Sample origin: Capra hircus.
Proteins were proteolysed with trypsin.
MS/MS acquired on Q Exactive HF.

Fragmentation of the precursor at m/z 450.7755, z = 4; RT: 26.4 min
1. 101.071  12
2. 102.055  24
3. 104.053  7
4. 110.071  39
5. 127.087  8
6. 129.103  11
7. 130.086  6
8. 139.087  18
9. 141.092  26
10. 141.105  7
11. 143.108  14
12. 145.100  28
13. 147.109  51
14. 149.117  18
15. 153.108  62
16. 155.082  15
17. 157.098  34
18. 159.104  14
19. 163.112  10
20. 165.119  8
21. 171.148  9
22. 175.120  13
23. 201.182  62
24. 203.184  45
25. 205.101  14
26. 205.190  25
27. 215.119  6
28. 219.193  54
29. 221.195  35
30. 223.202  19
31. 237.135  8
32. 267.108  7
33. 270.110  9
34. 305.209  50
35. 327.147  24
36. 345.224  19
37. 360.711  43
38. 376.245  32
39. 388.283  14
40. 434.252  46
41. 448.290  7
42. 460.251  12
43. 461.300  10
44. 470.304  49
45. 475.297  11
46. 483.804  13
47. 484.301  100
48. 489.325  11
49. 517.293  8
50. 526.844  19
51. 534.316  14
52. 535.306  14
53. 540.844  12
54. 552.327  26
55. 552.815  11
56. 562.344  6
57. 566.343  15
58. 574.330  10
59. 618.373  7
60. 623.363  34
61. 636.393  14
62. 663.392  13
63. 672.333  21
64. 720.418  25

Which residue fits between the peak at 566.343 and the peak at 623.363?
The gap amounts to 57.020; the matching residue is glycine (G) at residue mass 57.021.

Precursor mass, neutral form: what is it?
Neutral mass = 4 × (m/z − 1.00728) = 1799.073 Da.

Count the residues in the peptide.
Residue count: 8.

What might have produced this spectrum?
[iTRAQ8plex]-ETK[iTRAQ8plex]LPGDK[iTRAQ8plex] (0.90)

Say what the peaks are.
{"b(3) 2+": 484.301, "intact tag": 305.209, "b(1)": 434.252, "y(4) 2+": 360.711, "y(3)": 623.363, "y(4)": 720.418, "imm. E": 102.055, "y(2)": 566.343, "b(2)": 535.306, "b(4) 2+": 540.844, "b(3)-H2O 2+": 475.297, "b(2)-H2O": 517.293}